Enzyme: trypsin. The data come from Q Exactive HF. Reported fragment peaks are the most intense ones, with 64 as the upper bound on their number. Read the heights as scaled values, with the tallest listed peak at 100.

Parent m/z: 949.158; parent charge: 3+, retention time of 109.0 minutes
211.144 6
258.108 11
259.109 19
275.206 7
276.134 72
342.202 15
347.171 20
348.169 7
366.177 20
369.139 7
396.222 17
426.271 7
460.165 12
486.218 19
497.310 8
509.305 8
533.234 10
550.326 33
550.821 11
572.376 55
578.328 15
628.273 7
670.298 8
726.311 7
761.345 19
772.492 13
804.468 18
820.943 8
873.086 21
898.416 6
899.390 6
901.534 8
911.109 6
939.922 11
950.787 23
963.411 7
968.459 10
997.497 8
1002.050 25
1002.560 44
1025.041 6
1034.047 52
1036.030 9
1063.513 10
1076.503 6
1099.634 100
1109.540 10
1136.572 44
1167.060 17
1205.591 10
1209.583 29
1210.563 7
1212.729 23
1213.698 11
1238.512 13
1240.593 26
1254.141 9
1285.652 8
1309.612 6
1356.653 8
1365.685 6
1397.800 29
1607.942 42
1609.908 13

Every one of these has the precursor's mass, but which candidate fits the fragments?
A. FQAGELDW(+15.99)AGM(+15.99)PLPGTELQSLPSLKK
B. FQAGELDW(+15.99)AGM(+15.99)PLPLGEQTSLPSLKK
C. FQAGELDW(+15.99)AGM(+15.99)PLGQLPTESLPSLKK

C; FQAGELDW(+15.99)AGM(+15.99)PLGQLPTESLPSLKK. Matched fragment ions of the b and y series: 13 for A, 13 for B and 17 for C.

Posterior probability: 90%
Interpreted peaks: 1099.63 [y10]; 276.13 [b2]; 572.38 [y5]; 1034.05 [y19-H2O 2+]; 1607.94 [y15]; 550.33 [y10 2+]; 1397.80 [y13]; 1212.73 [y11]; 347.17 [b3]; 761.35 [b7]; 259.11 [b2-NH3]; 804.47 [y15 2+]; 396.22 [internal PLGQ]; 772.49 [y7]; 1238.51 [b11]; 258.11 [internal AGE]; 533.23 [b5]; 509.31 [internal PLGQL]; 1285.65 [y24 2+]; 901.53 [y8]; 275.21 [y2]; 426.27 [internal PSLK]; 963.41 [b8]; 211.14 [internal PL]